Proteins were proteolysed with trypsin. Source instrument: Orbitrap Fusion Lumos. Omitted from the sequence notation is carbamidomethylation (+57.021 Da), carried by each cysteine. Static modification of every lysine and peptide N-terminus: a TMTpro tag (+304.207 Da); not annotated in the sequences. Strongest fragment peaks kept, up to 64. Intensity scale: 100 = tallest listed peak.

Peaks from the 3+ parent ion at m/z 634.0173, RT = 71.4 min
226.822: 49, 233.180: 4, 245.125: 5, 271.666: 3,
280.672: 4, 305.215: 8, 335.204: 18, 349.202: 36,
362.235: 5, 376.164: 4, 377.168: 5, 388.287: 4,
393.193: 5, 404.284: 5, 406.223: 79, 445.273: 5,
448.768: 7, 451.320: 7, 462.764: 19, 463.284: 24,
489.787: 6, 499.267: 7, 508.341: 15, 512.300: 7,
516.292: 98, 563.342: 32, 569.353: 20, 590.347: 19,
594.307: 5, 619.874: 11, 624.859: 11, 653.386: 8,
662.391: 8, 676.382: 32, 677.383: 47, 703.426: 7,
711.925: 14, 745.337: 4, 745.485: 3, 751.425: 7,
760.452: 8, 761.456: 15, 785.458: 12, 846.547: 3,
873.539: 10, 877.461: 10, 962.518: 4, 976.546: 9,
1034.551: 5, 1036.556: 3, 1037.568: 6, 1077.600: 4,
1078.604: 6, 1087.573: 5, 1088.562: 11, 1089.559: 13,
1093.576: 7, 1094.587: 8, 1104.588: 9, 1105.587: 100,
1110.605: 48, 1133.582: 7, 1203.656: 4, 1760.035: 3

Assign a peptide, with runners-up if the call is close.
GTPHNIVFVDPPFR - near certain

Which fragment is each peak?
516.292 [y4]; 406.223 [b5++]; 349.202 [b4++]; 463.284 [b2]; 462.764 [b6++]; 877.461 [y7]; 305.215 [cleaved tag]; 499.267 [y4-NH3]; 512.300 [b7++]; 362.235 [b1]; 445.273 [b2-H2O]; 1203.656 [y10]
Another precursor seems to contribute: GIDLGLMSR [z=2] - 393.193 [y3]; 590.347 [b3]; 676.382 [y6]; 760.452 [b5]; 873.539 [b6]